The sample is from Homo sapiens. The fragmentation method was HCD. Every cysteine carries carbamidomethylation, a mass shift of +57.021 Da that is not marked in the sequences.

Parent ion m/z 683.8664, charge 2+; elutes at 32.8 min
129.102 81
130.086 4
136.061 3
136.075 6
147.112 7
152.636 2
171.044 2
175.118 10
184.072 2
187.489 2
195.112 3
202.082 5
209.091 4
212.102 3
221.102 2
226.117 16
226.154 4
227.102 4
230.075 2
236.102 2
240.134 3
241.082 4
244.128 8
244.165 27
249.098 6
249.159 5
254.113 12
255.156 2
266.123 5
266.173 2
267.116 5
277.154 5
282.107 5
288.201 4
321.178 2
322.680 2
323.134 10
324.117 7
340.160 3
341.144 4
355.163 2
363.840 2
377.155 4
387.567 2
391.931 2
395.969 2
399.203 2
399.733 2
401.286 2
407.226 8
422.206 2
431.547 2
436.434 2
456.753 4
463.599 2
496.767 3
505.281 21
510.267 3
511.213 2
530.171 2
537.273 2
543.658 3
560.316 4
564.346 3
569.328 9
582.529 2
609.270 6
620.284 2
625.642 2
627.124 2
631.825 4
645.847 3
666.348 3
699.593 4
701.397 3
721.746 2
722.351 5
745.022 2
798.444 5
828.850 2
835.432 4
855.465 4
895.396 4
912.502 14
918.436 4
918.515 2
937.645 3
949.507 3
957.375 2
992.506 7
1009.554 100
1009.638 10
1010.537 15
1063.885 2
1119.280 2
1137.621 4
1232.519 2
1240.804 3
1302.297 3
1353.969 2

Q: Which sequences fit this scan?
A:
1) NDKPGGPHYILR	0.99

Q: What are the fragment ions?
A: {"175.118": "y1", "288.201": "y2", "401.286": "y3", "564.346": "y4", "399.733": "y6^2+", "912.502": "y8", "456.753": "y8^2+", "1009.554": "y9", "505.281": "y9^2+", "569.328": "y10^2+", "230.075": "b2", "496.767": "y9-NH3^2+", "340.160": "b3-H2O", "341.144": "b3-NH3", "202.082": "a2", "212.102": "PGG internal", "136.075": "imm. Y"}

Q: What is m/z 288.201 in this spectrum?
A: m/z 288.201, ion y2, the last 2 residues (LR), charge 1+.

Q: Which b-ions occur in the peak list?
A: b2.